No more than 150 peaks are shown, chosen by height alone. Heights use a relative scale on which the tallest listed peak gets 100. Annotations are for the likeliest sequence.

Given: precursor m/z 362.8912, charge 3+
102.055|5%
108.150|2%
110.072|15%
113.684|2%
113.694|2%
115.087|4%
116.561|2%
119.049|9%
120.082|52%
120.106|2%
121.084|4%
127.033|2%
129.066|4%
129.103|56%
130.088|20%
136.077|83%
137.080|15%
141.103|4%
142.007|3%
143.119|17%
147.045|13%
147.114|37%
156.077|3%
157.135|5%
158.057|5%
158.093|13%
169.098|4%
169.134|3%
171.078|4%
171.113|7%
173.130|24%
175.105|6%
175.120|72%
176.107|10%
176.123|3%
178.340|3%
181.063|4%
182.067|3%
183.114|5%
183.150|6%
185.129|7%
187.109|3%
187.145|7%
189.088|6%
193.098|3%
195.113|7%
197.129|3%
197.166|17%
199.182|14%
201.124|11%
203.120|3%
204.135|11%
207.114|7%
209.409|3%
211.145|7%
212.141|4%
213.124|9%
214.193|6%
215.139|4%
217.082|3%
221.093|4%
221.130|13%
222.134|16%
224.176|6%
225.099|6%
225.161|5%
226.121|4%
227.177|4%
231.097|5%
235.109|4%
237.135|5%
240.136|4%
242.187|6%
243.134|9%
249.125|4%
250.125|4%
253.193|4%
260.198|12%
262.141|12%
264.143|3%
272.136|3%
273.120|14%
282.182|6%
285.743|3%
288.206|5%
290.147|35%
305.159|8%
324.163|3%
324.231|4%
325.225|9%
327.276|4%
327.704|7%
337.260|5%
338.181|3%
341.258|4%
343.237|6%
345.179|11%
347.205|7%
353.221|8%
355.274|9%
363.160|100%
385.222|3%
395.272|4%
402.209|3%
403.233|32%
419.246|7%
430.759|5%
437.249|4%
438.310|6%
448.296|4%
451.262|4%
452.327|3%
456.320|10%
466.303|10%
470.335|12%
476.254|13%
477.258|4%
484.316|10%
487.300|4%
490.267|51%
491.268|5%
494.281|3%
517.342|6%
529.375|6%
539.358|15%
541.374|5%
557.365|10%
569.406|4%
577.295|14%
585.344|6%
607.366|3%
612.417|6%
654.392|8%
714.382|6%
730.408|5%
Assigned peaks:
102.055 → imm(E)
158.093 → y1-NH3
169.134 → b3-H2O^2
175.120 → y1
176.123 → y1 isotope
214.193 → a2
224.176 → b2-H2O
225.161 → b2-NH3
242.187 → b2
272.136 → y2-H2O
273.120 → y2-NH3
290.147 → y2
327.276 → a3
337.260 → b3-H2O
355.274 → b3
385.222 → y3-H2O
403.233 → y3
456.320 → a4
466.303 → b4-H2O
484.316 → b4
490.267 → y4
491.268 → y4 isotope
585.344 → y5-H2O
714.382 → y6-H2O
Proposed peptide: KIIELSIDR (almost certain)
Formula: C48H87N13O15
Calculated monoisotopic mass: 1085.6445 Da
Error: +6.7 ppm
Intensity explained: 24%
Cleavages seen: 7 of 8
Measured neutral mass: 1085.652 Da
Order not fixed by the main ion series: K1-I2
Probably co-isolated: LAAPLLK [z=2] - y1 147.114, b2 185.129, y2 260.198, b4 353.221, y4 470.335, y5 541.374, y6 612.417

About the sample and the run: The protein sample was treated with trypsin for digestion. The measurements used Orbitrap Fusion Lumos as the mass spectrometer and HCD for fragmentation.